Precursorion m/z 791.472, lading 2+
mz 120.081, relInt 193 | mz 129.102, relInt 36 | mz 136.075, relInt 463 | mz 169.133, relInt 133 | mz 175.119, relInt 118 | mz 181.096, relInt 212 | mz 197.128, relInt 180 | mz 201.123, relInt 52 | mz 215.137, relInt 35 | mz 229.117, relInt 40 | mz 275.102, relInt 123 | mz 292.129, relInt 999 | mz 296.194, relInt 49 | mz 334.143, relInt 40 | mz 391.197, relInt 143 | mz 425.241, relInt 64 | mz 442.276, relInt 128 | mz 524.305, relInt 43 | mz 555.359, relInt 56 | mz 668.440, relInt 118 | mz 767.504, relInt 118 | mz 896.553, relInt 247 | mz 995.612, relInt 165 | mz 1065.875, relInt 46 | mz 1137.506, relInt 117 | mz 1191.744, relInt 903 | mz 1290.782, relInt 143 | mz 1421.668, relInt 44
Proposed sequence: YQVPVVEVILPAVR
Confidence: secure, 99%
Next best: -
Theoretical neutral mass: 1580.9290 Da
Precursor neutral mass: 1580.929 Da
Identified fragments:
mz,ion
136.075,immonium Y
169.133,int VP-CO
175.119,y1
197.128,int VP
201.123,int VE-CO
229.117,int VE
275.102,b2-NH3
292.129,b2
296.194,int VPV
391.197,b3
425.241,int PVVE
442.276,y4
524.305,int PVVEV
555.359,y5
668.440,y6
767.504,y7
896.553,y8
995.612,y9
1191.744,y11

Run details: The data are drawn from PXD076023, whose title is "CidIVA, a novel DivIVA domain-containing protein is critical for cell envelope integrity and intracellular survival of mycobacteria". Experimental condition: organism: Mycobacterium smegmatis; material: cell lysate immunoprecipitate; treatment: anti-FLAG pull-down; time: 12 h growth. Proteins were digested with trypsin. Data were collected with HCD fragmentation on orbitrap.